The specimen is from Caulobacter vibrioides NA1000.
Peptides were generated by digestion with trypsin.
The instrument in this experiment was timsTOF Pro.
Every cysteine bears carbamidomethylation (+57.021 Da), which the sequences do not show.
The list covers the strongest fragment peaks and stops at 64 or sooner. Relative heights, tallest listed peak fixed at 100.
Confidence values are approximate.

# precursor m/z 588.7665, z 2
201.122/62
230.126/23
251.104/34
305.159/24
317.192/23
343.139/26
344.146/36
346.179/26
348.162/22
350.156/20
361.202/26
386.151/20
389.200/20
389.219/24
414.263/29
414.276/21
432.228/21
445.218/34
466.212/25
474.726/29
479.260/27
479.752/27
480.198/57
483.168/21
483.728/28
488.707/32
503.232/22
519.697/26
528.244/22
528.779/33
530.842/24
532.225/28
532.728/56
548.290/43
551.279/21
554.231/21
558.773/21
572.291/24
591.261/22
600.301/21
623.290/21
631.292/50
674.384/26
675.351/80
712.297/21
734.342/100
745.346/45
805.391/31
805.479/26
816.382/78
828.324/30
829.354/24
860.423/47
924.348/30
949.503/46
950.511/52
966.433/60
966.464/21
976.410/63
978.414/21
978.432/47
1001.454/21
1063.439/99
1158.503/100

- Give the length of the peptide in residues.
  10 residues.

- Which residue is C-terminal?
  Phenylalanine, i.e. F.

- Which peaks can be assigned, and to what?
  445.22  y4
631.29  y5 +W
745.35  y6 +N
816.38  y7 +A
976.41  y8 +C
488.71  y8++
1063.44  y9 +S
532.23  y9++
201.12  b2 +LS
480.20  y8-NH3++
343.14  b3-H2O

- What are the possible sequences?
  1) LSCANWAHAF - near certain

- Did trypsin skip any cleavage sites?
  No missed sites.

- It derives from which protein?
  Phosphogluconate dehydratase (edd, A0A0H3CB86), residues 42 to 51.